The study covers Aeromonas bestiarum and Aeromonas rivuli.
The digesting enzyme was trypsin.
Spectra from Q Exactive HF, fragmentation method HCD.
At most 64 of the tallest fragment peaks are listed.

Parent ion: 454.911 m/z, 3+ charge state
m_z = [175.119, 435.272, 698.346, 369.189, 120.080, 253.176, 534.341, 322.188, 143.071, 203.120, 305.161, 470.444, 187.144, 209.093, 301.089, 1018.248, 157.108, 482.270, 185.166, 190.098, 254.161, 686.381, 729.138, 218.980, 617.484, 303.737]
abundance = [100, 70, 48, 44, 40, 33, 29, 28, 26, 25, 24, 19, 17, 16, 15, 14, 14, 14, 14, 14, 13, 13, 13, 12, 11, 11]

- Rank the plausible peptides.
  {"RPDLTDMVIFR": "firm, 99%"}

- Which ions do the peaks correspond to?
  175.119 (y1) | 322.188 (y2) | 435.272 (y3) | 534.341 (y4) | 254.161 (b2) | 369.189 (b3) | 482.270 (b4) | 698.346 (b6) | 157.108 (y1-H2O) | 305.161 (y2-NH3) | 120.080 (F immonium)